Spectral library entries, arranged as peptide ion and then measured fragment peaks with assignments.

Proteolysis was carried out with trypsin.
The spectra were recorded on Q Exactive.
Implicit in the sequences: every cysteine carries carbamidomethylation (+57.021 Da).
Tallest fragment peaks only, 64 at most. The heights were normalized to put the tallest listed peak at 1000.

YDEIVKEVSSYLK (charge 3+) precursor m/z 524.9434
102.055 / 27 [imm(E)], 110.072 / 238, 115.087 / 21,
119.049 / 86, 120.081 / 187, 129.065 / 24,
129.102 / 302 [y(1)-18], 130.086 / 79 [y(1)-17], 136.076 / 1000 [imm(Y)],
147.043 / 34, 147.113 / 152 [y(1)], 158.092 / 25,
175.119 / 149, 183.113 / 116, 197.102 / 29,
207.111 / 31, 211.108 / 22, 215.139 / 22,
217.132 / 25, 223.155 / 37, 225.098 / 110,
228.171 / 40, 233.092 / 90, 245.077 / 154,
251.103 / 98 [a(2)], 260.198 / 40 [y(2)], 279.097 / 118 [b(2)],
287.150 / 36, 358.160 / 127 [int(DEI)], 379.208 / 68,
407.203 / 167, 408.140 / 41 [b(3)], 425.907 / 88,
426.237 / 125, 435.199 / 132, 448.909 / 26,
451.212 / 27, 454.917 / 31, 477.264 / 41 [y(8)^2+],
477.775 / 34, 510.290 / 32 [y(4)], 513.288 / 422,
518.944 / 30 [prec-18^3+], 520.286 / 24, 526.800 / 25 [y(9)^2+],
548.286 / 39, 569.830 / 594, 597.324 / 132 [y(5)],
598.319 / 30, 626.327 / 25, 638.357 / 119,
652.370 / 39, 663.382 / 38, 672.868 / 34,
681.876 / 96, 696.381 / 115 [y(6)], 705.377 / 100 [y(12)^2+],
722.401 / 227, 807.421 / 39 [y(7)-18], 825.431 / 167 [y(7)],
953.527 / 123 [y(8)], 1052.594 / 46 [y(9)]
Probability: 0.99

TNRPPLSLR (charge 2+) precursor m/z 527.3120
101.071 / 50, 110.072 / 252, 112.087 / 67 [imm(R-17)],
115.087 / 24, 129.102 / 125, 130.087 / 59,
131.884 / 21, 131.896 / 21, 136.076 / 133,
147.113 / 94, 155.092 / 35, 158.092 / 27 [y(1)-17],
166.061 / 24, 175.119 / 239 [y(1)], 192.101 / 25,
193.097 / 40, 216.098 / 72 [b(2)], 235.146 / 34,
237.123 / 1000, 248.160 / 138, 249.099 / 48,
254.125 / 24, 258.145 / 63, 265.118 / 270,
276.155 / 24, 331.124 / 121, 338.146 / 21,
341.716 / 93 [y(6)^2+], 344.202 / 50 [a(3)], 355.172 / 46 [b(3)-17],
361.245 / 58, 372.199 / 207 [b(3)], 416.211 / 43,
419.767 / 22 [y(7)^2+], 430.193 / 56, 432.281 / 69,
444.210 / 91, 476.787 / 21 [y(8)^2+], 497.790 / 24,
505.300 / 219, 510.280 / 46, 512.299 / 19,
515.280 / 44, 518.306 / 47 [prec-18^2+], 518.801 / 73 [prec-17^2+],
585.373 / 114 [y(5)], 604.329 / 64, 648.351 / 53,
665.393 / 22 [y(6)-17], 666.363 / 64, 679.388 / 59 [b(6)],
682.425 / 558 [y(6)], 691.362 / 305, 748.407 / 20 [b(7)-18],
766.421 / 66 [b(7)], 779.433 / 22, 789.466 / 71,
790.432 / 362, 791.423 / 26, 816.443 / 20,
821.499 / 61 [y(7)-17], 851.508 / 113 [a(8)], 852.525 / 27,
879.501 / 55 [b(8)]
Probability: 0.99

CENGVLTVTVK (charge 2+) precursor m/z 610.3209
102.056 / 76 [imm(E)], 110.071 / 529, 120.081 / 241,
129.102 / 1000 [y(1)-18], 130.087 / 368 [y(1)-17], 133.043 / 838 [a(1)],
136.076 / 426, 147.113 / 593 [y(1)], 157.097 / 102 [int(GV)],
159.092 / 92, 171.077 / 79, 172.072 / 73 [int(NG)],
173.129 / 99 [int(TV-28)], 175.119 / 152, 179.080 / 91,
181.062 / 91, 199.053 / 85, 199.072 / 318,
200.140 / 259, 201.123 / 120 [int(TV)], 218.150 / 235,
228.133 / 88, 230.292 / 82, 246.182 / 154 [y(2)],
262.085 / 785 [a(2)], 271.142 / 110 [int(NGV)], 290.079 / 560 [b(2)],
347.229 / 403 [y(3)], 355.071 / 283, 404.123 / 107 [b(3)],
446.300 / 256 [y(4)], 461.139 / 114 [b(4)], 515.195 / 88,
527.287 / 128, 547.343 / 388 [y(5)], 566.334 / 85,
660.427 / 408 [y(6)], 759.494 / 122 [y(7)], 765.373 / 135,
816.520 / 279 [y(8)], 825.442 / 111, 864.448 / 109,
930.567 / 517 [y(9)], 993.489 / 109, 1009.469 / 135,
1042.572 / 87 [y(10)-17]
Probability: 0.99